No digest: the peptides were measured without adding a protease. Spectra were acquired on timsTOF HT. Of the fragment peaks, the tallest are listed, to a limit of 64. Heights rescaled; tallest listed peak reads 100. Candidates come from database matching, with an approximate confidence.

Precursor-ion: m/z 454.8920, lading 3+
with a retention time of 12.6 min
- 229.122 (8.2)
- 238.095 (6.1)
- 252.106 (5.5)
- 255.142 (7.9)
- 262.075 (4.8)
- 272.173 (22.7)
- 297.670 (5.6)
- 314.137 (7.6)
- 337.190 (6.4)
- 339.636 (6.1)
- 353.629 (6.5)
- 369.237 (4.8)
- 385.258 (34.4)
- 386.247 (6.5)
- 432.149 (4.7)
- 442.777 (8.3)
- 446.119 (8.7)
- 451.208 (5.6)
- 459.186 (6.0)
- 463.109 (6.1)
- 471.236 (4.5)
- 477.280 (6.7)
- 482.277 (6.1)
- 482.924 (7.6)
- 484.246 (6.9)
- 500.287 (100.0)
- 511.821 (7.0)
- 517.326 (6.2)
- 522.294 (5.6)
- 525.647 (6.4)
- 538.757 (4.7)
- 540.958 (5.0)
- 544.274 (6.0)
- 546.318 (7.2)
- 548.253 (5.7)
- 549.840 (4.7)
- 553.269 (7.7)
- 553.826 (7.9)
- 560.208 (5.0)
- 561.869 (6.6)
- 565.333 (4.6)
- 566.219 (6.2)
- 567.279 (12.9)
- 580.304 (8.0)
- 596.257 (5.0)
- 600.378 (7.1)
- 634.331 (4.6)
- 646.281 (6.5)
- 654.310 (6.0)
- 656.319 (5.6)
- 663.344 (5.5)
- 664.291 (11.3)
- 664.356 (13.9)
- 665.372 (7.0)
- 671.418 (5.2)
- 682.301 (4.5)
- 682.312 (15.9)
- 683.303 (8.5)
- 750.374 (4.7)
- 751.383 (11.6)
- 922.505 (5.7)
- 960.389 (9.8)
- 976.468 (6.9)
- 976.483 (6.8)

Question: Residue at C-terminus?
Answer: Arginine (R)

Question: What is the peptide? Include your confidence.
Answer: EEKPESYDIPR (confidence 99%)

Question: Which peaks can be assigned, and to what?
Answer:
272.173  y2
385.258  y3
500.287  y4
663.344  y5
750.374  y6
976.468  y8
484.246  b4
255.142  y2-NH3
482.277  y4-H2O
544.274  y9-NH3++
596.257  b5-NH3
682.301  b6-H2O
960.389  b8-H2O
314.137  internal PES

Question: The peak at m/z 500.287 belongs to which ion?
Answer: The ion observed at m/z 500.287 is y4. It represents the last 4 residues (DIPR), charge 1+.

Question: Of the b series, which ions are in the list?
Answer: b4.

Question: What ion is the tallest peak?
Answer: m/z 500.287 corresponds to y4, i.e. the last 4 residues (DIPR), charge 1+.

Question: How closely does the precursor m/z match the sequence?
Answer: Referenced to the computed m/z of 454.8894, the error is +5.8 ppm.